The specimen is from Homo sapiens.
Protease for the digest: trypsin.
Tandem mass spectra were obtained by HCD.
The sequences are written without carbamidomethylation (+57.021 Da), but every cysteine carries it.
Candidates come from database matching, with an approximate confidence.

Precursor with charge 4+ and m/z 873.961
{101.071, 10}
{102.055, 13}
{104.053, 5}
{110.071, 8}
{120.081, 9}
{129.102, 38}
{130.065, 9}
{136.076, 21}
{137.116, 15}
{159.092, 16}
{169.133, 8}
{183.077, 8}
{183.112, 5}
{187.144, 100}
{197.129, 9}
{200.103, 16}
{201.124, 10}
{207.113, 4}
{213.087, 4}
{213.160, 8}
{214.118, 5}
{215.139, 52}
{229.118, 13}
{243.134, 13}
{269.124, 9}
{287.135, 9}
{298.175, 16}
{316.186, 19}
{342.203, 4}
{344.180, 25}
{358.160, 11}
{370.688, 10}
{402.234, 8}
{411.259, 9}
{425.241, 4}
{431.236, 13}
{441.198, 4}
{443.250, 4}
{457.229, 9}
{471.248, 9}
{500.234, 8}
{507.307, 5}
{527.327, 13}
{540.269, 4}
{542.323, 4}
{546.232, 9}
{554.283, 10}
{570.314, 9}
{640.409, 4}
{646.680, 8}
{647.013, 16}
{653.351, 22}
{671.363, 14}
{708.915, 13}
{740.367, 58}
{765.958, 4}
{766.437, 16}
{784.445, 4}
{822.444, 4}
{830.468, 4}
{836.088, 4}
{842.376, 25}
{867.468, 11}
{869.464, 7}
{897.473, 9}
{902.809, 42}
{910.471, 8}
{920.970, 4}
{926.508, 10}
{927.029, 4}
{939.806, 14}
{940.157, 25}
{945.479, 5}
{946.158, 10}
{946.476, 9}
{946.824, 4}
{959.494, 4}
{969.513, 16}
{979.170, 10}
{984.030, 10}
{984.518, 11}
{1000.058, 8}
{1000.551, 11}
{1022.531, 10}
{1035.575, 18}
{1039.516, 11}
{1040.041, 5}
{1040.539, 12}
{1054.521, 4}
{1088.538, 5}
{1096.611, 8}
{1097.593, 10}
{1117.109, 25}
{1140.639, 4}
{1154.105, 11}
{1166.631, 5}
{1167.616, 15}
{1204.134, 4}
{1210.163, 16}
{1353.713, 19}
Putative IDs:
#1 TITLEVEPSDTIENVKAKIQDKEGIPPDQQR with an M+1 precursor (0.90)
Formula: C150H251N41O54
Cleavages seen: 9 of 30
Precursor neutral mass: 3491.815 Da (M+1 peak)
Order not fixed by the main ion series: T1-I2, L4-E7, P8-A17, K18-D21, G24-I25, P26-D28, Q29-R31
Identified fragments: 101.071: imm Q, 102.055: imm E, 187.144: a2, 197.129: b2-H2O, 215.139: b2, 298.175: b3-H2O, 316.186: b3, 342.203: int(LEV), 344.180: int(TLE), 358.160: int(EVE), 370.688: y6 2+, 411.259: b4-H2O, 431.236: y3, 443.250: int(TLEV), 471.248: int(LEVE), 740.367: y6, 869.464: prec-NH3 4+, 902.809: y24 3+, 910.471: y8, 920.970: b17 2+, 1039.516: y9, 1154.105: b21-H2O 2+, 1167.616: y10, 1353.713: y24 2+